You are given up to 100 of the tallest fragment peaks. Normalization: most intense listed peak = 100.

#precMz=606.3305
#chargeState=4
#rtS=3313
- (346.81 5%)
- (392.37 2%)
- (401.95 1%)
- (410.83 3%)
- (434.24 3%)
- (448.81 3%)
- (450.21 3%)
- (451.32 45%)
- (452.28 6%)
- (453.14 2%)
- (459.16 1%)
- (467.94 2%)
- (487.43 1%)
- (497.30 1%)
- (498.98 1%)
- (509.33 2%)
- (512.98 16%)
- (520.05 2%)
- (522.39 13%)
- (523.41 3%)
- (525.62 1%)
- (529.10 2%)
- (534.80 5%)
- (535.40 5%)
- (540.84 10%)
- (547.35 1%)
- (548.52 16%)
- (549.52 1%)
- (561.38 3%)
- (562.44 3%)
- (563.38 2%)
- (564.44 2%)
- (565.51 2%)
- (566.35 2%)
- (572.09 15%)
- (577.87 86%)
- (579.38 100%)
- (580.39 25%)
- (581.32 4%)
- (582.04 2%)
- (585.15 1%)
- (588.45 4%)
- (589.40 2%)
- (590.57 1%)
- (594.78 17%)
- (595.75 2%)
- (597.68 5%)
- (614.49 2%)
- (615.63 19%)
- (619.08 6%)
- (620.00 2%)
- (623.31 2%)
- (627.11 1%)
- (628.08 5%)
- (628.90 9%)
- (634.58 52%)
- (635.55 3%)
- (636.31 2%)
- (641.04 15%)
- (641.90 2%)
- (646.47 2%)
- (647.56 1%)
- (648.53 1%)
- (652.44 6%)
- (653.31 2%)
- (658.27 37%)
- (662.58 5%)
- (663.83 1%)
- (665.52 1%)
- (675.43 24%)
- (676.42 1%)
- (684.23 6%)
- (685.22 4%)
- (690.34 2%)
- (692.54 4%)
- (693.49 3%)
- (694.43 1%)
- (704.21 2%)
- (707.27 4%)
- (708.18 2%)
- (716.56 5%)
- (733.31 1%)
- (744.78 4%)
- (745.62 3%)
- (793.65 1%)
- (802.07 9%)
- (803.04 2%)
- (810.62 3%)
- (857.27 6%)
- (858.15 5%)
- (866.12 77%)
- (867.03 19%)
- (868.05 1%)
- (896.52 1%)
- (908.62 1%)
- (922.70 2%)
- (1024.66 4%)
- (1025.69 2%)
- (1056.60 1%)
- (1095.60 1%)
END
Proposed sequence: (+304.21)-EIVHIQAGQC(+47.98)GNQIGAK(+304.21) [about even]; else (+304.21)-EIVHLQAGQC(+47.98)GNQIGAK(+304.21) [about even]
Leucine and isoleucine cannot be told apart here.
Fragment annotation (first sequence): 451.32 = y1 +K(+304.21); 522.39 = y2 +A; 579.38 = y3 +G; 692.54 = y4 +I; 572.09 = y8++; 434.24 = b1 +(+304.21)-E; 1024.66 = b6; 512.98 = b6++; 548.52 = b7++ +A; 641.04 = b9++ +GQ; 716.56 = b10++ +C(+47.98); 802.07 = b12++ +GN; 866.12 = b13++ +Q; 922.70 = b14++ +I; 561.38 = y3-H2O; 675.43 = y4-NH3; 452.28 = y1 M+1; 523.41 = y2 M+1; 580.39 = y3 M+1; 676.42 = y4-NH3 M+1; 1025.69 = b6 M+1

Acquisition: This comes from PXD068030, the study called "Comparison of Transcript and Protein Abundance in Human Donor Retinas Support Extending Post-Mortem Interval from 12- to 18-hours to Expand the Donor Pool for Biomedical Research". The sample originates from Homo sapiens. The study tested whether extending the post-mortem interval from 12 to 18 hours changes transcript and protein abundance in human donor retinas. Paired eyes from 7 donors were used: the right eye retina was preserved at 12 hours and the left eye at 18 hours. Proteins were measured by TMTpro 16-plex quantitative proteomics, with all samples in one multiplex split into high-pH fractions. Recorded for this sample: material: retina (macular punch inferior to fovea); mixed in multiplex: post-mortem interval 12 h and 18 h, 7 donors; fraction: high pH fraction 26% acetonitrile. Protein cleavage by trypsin. The instrument in this experiment was Orbitrap Eclipse; ions were fragmented by CID. Fragment m/z values are accurate only to about 0.5.